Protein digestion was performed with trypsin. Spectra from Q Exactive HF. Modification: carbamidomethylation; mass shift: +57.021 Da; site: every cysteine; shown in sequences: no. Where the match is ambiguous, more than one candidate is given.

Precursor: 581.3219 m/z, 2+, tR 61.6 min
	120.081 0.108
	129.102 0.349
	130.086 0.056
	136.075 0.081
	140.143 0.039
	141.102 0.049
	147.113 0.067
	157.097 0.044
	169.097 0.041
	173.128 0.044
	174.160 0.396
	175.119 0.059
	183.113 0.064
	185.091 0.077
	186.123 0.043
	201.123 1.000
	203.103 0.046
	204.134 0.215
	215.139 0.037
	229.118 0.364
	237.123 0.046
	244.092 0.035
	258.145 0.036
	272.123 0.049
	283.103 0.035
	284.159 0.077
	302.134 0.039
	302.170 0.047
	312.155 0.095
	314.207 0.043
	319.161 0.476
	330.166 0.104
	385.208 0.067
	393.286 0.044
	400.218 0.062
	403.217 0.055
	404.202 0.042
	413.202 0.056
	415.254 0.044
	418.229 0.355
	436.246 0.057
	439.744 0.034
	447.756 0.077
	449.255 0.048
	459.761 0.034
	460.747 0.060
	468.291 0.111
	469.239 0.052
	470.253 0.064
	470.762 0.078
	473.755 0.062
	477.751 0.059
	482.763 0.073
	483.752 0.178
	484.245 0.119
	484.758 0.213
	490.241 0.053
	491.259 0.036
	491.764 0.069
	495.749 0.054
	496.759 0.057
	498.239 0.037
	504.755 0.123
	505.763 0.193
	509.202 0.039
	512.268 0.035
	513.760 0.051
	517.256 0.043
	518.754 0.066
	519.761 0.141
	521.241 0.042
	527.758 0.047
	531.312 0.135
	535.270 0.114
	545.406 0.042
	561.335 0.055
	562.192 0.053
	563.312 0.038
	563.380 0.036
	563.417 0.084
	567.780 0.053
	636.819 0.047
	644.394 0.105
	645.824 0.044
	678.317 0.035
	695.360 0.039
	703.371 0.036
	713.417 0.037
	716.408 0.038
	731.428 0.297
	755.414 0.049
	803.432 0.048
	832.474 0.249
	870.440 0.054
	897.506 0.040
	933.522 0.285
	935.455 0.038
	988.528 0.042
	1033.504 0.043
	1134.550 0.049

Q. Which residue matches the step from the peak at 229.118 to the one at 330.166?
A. Spacing 101.048 -> threonine (T), residue mass 101.048.

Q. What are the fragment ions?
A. y1 (147.113); y2 (204.134); y3 (319.161); y4 (418.229); y5 (531.312); y6 (644.394); y7 (731.428); y8 (832.474); y9 (933.522); b2 (229.118); b3 (330.166); y1-H2O (129.102); y1-NH3 (130.086); y2-H2O (186.123); y3-NH3 (302.134); y4-H2O (400.218); y7-H2O (713.417); b3-H2O (312.155); b4-H2O (413.202); a2 (201.123); a3 (302.170); TT-H2O internal (185.091); TT internal (203.103); LT internal (215.139); VN[Deamidated]G internal (272.123); SLI internal (314.207); IVN[Deamidated]G internal (385.208); LTTS internal (403.217); TSLI internal (415.254)

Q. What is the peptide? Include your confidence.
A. DLTTSLIVN[Deamidated]GK, probability 99%

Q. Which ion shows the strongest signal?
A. m/z 201.123 is a2: the first 2 residues (DL), charge 1+, minus CO.

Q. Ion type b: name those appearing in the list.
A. b2 and b3.